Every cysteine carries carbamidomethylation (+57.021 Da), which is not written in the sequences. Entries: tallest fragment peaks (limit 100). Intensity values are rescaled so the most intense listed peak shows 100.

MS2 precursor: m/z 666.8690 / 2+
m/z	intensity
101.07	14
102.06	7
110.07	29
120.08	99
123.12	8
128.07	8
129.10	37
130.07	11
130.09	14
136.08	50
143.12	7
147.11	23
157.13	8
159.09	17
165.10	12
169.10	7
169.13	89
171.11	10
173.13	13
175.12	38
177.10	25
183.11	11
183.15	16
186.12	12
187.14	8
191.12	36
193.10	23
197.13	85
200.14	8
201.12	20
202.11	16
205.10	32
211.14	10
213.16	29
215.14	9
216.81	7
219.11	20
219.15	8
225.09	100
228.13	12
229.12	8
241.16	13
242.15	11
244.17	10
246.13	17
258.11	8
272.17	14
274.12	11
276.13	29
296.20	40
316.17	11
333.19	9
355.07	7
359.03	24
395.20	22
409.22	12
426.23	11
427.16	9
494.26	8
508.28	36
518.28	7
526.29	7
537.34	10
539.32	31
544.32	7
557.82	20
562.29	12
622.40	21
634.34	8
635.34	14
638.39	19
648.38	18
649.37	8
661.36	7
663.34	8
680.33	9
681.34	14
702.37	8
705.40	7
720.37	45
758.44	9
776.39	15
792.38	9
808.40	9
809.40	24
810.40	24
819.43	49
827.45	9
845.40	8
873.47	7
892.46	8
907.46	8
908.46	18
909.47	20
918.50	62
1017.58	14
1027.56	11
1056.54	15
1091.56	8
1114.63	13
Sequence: AFPVVVGTQTWK (99%)
Elemental formula: C64H97N15O16
Theoretical neutral mass: 1331.7238 Da
Precursor error: -0.2 ppm
Share of listed intensity explained: 28%
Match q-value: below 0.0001
Protein match: F-box and WD-40 domain protein 17 (Fbxw17, Q8CFE8)
Location: 55-66
Observed mass: 1331.723 Da
Identified fragments: 101.07 = imm Q, 120.08 = imm F, 129.10 = y1-H2O, 130.09 = y1-NH3, 147.11 = y1, 159.09 = imm W, 191.12 = a2, 219.11 = b2, 296.20 = PVV internal, 316.17 = b3, 333.19 = y2, 557.82 = y10²⁺, 562.29 = y4, 663.34 = y5, 720.37 = y6, 819.43 = y7, 918.50 = y8, 1017.58 = y9, 1114.63 = y10

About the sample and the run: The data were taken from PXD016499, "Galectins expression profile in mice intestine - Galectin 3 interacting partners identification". Material from Mus musculus was analysed. Experimental condition: strain: C57BL/6; material: jejunum enterocytes. The protease here was trypsin. Fragmented using HCD.